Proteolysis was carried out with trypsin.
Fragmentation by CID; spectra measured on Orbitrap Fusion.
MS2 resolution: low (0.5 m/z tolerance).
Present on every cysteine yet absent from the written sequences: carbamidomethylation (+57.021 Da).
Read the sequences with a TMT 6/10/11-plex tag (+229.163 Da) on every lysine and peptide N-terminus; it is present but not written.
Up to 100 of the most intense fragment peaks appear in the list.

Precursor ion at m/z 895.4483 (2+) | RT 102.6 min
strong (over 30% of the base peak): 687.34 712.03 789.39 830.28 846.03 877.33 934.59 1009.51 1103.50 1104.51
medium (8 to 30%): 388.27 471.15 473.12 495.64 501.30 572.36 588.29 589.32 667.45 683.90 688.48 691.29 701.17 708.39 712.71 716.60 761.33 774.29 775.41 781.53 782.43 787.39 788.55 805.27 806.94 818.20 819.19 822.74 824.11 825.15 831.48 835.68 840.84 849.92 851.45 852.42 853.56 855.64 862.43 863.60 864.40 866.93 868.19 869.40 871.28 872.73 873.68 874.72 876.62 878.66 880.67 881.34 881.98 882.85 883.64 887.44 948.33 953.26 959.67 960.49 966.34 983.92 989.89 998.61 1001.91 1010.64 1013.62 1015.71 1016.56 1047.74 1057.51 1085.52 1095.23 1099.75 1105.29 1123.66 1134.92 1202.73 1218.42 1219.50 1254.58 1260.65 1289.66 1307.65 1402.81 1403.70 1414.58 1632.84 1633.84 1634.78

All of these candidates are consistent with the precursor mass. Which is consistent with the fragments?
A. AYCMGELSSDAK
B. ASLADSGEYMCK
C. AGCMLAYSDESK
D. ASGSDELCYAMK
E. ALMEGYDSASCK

Pick B, ASLADSGEYMCK. Matched fragment ions of the b and y series: 2 for A, 17 for B, 2 for C, 4 for D and 5 for E.

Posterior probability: 0.99
Peak identities: 667.45 is y3 | 830.28 is y4 | 1016.56 is y6 | 1103.50 is y7 | 1218.42 is y8 | 1289.66 is y9 | 1402.81 is y10 | 388.27 is b2 | 501.30 is b3 | 572.36 is b4 | 687.34 is b5 | 774.29 is b6 | 960.49 is b8 | 1123.66 is b9 | 1254.58 is b10 | 1414.58 is b11 | 1085.52 is y7-H2O | 688.48 is b5 M+1 | 1104.51 is y7 M+1 | 1219.50 is y8 M+1 | 1403.70 is y10 M+1